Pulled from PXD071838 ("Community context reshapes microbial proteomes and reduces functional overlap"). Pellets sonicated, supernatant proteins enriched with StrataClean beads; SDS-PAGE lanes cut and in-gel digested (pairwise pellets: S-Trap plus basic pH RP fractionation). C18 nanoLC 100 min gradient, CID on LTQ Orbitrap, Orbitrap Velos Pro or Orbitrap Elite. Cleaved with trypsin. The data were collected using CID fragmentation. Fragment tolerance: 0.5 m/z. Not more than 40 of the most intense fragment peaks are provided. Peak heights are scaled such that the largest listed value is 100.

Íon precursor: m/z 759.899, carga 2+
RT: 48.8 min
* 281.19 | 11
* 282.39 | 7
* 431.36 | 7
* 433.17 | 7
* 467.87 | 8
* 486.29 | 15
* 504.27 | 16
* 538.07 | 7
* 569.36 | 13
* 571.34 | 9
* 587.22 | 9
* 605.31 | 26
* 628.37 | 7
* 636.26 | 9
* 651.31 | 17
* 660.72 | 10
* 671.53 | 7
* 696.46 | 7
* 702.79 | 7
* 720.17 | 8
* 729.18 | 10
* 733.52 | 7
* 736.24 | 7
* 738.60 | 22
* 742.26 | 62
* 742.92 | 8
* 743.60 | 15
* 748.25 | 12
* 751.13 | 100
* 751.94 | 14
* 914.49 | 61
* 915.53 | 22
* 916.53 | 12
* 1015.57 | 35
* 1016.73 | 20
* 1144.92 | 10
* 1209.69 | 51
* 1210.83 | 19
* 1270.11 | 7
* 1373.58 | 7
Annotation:
m/z 914.49: y8
m/z 1015.57: y9
m/z 504.27: b5
m/z 486.29: b5-18
m/z 587.22: b6-18
m/z 605.31: b6 or y5
m/z 751.13: p-18^2+
m/z 915.53: y8 isotope
m/z 1016.73: y9 isotope
Top candidate: LSSSETPVLDTEIK (confidence 90%)
Calculated mass: 1517.7825 Da
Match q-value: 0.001
Taxon: Butyrivibrio fibrisolvens
Observed mass: 1517.783 Da
Residues whose order the peaks leave open: L1-E5, P7-K14